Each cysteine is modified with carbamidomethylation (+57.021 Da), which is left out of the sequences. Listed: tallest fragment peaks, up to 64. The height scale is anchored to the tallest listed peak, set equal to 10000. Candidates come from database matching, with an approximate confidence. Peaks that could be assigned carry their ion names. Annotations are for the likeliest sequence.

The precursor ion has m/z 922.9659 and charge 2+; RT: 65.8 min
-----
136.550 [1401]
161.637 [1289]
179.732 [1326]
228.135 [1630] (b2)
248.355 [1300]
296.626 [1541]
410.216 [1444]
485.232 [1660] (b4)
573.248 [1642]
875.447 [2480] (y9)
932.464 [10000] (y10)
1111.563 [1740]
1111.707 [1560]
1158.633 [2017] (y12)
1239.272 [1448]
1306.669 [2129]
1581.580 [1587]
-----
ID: VQQESDLIGPEGGSLTSK, fairly high
Elemental formula: C77H129N21O31; Monoisotopic mass: 1843.9163 Da; Share of listed intensity explained: 49%; Bond coverage: 5 of 17; Source protein: Ankyrin-1 (ANK1, A0A671V1A1); Organism: Sparus aurata

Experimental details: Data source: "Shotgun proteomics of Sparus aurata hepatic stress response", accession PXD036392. Derived from Sparus aurata. Experimental condition: material: liver; trial: overcrowding; time: 54 days. Peptides were produced with trypsin as the protease. Spectra from Q Exactive.